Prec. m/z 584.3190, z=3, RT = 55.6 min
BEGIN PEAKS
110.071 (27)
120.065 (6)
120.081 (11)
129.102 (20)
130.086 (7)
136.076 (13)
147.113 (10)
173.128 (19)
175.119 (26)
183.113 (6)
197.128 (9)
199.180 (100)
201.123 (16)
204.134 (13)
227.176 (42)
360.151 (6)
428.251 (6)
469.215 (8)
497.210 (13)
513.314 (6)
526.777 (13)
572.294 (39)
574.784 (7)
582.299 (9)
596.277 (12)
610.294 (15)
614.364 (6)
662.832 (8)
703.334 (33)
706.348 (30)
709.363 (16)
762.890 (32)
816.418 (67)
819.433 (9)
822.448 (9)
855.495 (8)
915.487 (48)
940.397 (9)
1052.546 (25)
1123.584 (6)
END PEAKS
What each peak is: {"y1 +R": 175.119, "y4 +PYH": 572.294, "y5 +M": 703.334, "y6 +I": 816.418, "y7 +V": 915.487, "y8 +H": 1052.546, "y8 2+": 526.777, "y9 +A": 1123.584, "y11 2+ +SN": 662.832, "y12 2+ +S": 706.348, "y13 2+ +I": 762.890, "y14 2+ +L": 819.433, "b2 +LL": 227.176, "a2": 199.180, "int IS-CO": 173.128, "int IS-H2O": 183.113, "int IS": 201.123, "int SSNA": 360.151, "imm. H": 110.071, "imm. Y": 136.076}
Assignment: LLISSNAHVIMPYHR, probability 99%
PTMs: none; Calculated mass: 1749.9348 Da; Precursor mass error: +0.2 ppm; Intensity explained: 74%; Bond coverage: 11 of 14; Residues whose order the peaks leave open: S5-N6, P12-H14

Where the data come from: Protein digestion was performed with trypsin. Which instrument and fragmentation? Orbitrap Exploris 480 and HCD.